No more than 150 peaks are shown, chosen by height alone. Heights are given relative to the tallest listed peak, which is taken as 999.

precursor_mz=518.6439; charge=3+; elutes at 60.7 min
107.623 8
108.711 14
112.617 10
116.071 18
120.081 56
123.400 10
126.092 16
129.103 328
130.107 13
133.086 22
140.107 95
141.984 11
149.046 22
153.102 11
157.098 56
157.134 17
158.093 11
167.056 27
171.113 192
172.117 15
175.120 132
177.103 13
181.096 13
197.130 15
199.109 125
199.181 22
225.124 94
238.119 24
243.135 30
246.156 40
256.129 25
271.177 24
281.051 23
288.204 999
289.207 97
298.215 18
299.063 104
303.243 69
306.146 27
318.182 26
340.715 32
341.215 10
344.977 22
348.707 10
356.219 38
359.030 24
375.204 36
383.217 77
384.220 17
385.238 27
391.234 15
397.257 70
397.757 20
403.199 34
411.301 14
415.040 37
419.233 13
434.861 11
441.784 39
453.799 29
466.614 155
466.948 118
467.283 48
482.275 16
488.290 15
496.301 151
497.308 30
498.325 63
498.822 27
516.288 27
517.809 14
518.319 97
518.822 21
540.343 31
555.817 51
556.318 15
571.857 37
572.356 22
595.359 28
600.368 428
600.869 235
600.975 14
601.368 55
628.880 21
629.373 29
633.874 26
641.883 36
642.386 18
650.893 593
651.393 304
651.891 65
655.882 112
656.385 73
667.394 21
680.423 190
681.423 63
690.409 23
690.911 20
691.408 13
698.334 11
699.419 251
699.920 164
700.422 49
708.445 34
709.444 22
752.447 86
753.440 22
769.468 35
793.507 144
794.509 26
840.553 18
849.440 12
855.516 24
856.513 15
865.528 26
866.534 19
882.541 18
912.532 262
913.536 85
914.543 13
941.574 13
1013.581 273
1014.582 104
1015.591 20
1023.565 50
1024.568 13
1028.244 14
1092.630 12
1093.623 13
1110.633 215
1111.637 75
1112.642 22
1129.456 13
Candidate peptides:
#1 GVPTGFILPIRDIR 99%
Modified residues: none; Chemical formula: C72H120N20O18; Error: +0.6 ppm; Bond coverage: 9 of 13; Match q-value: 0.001; Protein match: C-1-tetrahydrofolate synthase, cytoplasmic (MTHFD1, P11586); Precursor neutral mass: 1552.910 Da
Peak assignments: 175.120 -> y1 | 288.204 -> y2 | 769.468 -> y6 | 385.238 -> y6²⁺ | 441.784 -> y7²⁺ | 498.325 -> y8²⁺ | 571.857 -> y9²⁺ | 600.368 -> y10²⁺ | 650.893 -> y11²⁺ | 699.419 -> y12²⁺ | 466.614 -> y12³⁺ | 157.098 -> b2 | 633.874 -> b12²⁺ | 690.409 -> b13²⁺ | 158.093 -> y1-NH3 | 271.177 -> y2-NH3 | 752.447 -> y6-NH3 | 865.528 -> y7-NH3 | 641.883 -> y11-H2O²⁺ | 129.103 -> a2 | 171.113 -> int. PT-CO | 181.096 -> int. PT-H2O | 197.130 -> int. VP | 199.109 -> int. PT | 238.119 -> int. PTG-H2O | 256.129 -> int. PTG | 306.146 -> int. TGF | 318.182 -> int. GFI | 403.199 -> int. PTGF | 419.233 -> int. TGFI | 482.275 -> int. PIRD | 595.359 -> int. PIRDI | 120.081 -> Imm-F | 130.107 -> a2 13C | 172.117 -> int. PT-CO 13C | 289.207 -> y2 13C | 466.948 -> y12³⁺ 13C | 467.283 -> y12³⁺ 13C2 | 498.822 -> y8²⁺ 13C | 572.356 -> y9²⁺ 13C | 600.869 -> y10²⁺ 13C | 601.368 -> y10²⁺ 13C2 | 642.386 -> y11-H2O²⁺ 13C | 651.393 -> y11²⁺ 13C | 651.891 -> y11²⁺ 13C2 | 690.911 -> b13²⁺ 13C | 691.408 -> b13²⁺ 13C2 | 699.920 -> y12²⁺ 13C | 700.422 -> y12²⁺ 13C2 | 866.534 -> y7-NH3 13C

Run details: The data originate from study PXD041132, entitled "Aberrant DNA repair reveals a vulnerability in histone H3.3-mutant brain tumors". Sample source (organism): Homo sapiens. Conditions of this sample: strain: U2OS; material: cells (histone gel bands from total extract). Protein cleavage by trypsin. Data were collected with HCD fragmentation on Q Exactive HF.